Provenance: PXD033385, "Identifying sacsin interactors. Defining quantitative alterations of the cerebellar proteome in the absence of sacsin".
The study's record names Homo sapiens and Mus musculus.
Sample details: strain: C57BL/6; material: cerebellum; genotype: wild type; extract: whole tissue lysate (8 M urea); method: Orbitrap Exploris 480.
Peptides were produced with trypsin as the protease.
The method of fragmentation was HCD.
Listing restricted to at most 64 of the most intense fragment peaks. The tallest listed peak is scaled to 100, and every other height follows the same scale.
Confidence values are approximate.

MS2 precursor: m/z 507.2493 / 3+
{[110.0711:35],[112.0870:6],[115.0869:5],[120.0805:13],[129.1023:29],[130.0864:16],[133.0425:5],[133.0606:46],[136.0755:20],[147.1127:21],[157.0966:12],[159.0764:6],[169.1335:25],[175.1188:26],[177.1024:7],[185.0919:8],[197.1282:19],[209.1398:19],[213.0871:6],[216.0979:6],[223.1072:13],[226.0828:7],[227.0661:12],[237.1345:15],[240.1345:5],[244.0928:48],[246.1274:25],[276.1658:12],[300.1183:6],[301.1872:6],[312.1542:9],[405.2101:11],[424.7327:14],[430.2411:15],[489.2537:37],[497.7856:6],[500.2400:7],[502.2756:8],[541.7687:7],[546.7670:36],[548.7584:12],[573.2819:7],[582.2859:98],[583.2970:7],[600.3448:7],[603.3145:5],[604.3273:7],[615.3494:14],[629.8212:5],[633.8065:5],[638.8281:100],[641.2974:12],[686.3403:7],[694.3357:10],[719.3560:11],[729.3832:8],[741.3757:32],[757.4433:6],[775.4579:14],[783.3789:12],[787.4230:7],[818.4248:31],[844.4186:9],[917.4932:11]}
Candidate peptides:
- DQLADESLESTRR: almost certain
Modifications: none
Molecular formula: C60H102N20O26
Calculated mass: 1518.7274 Da
Share of listed intensity explained: 38%
Cleavages seen: 6 of 12
Neutral mass: 1518.726 Da
Cleavage: one end was not made by the enzyme
Residues the ladder does not order: D1-Q2, S7-R12
Matched peaks:
112.0870: Imm-R-NH3
175.1188: y(1)+
216.0979: a(2)+
226.0828: b(2)-H2O+
227.0661: b(2)-NH3+
244.0928: b(2)+
424.7327: y(7)++
489.2537: y(8)++
502.2756: y(4)-NH3+
546.7670: y(9)++
573.2819: y(10)-H2O++
582.2859: y(10)++
629.8212: y(11)-H2O++
638.8281: y(11)++